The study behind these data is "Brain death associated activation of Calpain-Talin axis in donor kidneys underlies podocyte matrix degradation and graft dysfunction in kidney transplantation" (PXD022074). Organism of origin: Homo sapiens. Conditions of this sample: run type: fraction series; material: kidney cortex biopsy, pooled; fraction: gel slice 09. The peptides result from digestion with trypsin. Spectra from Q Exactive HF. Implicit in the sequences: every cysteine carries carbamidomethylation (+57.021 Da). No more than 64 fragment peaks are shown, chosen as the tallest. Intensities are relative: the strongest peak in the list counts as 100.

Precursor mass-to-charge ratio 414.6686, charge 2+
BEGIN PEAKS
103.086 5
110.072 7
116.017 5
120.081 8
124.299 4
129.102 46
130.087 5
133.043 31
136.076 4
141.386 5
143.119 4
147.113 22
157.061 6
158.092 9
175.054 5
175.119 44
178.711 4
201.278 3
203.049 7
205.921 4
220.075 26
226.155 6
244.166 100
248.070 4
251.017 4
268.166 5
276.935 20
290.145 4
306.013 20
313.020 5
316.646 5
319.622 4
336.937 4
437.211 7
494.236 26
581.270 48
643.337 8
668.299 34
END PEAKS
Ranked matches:
1. CSSGFDR (99%)
Formula: C32H49N11O13S
Monoisotopic mass: 827.3232 Da
Share of listed intensity explained: 43%
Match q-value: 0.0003
What each peak is: y1 175.119 | y2 290.145 | y3 437.211 | y4 494.236 | y5 581.270 | y6 668.299 | b2 248.070 | y1-NH3 158.092 | a1 133.043 | a2 220.075 | imm F 120.081